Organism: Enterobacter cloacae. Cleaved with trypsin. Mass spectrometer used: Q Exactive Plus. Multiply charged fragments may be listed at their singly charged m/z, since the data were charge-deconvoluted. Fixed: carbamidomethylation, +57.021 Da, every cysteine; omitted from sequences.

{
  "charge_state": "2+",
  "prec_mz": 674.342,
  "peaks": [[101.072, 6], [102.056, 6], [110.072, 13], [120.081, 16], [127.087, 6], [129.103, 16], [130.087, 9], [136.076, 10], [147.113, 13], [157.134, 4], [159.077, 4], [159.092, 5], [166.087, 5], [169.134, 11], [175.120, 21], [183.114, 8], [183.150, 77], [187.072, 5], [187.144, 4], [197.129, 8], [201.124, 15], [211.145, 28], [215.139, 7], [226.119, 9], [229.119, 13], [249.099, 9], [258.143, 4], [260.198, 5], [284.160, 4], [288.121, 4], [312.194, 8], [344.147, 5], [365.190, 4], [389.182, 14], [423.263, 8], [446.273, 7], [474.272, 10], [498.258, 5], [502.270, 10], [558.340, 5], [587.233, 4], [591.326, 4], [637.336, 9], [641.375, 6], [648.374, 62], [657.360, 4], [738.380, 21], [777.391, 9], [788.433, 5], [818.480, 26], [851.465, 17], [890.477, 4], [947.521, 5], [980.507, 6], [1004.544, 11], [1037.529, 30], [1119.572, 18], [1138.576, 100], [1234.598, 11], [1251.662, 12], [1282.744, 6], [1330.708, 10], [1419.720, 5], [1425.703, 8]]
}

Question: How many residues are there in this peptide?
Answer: 12 amino acid residues.

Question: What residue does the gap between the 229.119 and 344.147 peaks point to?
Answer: The interval measures 115.028 and matches asparagine (N) with deamidation, residue mass 115.027.

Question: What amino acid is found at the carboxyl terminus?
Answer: K = lysine.

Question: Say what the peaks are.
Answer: imm. Q at 101.072, imm. E at 102.056, y_1-H2O at 129.103, y_1-NH3 at 130.087, imm. Y at 136.076, y_1 at 147.113, a_2 at 201.124, b_2 at 229.119, y_2 at 260.198, b_3 at 344.147, internal PQY at 389.182, y_3 at 423.263, internal LPQY at 502.270, b_6 at 587.233, y_5 at 648.374, y_7 at 818.480, y_8 at 947.521, y_9 at 1004.544, y_10 at 1119.572, y_11 at 1234.598

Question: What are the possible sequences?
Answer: LDN(deam)GEGLPQYIK
Est. probability: 0.99
Other contenders: none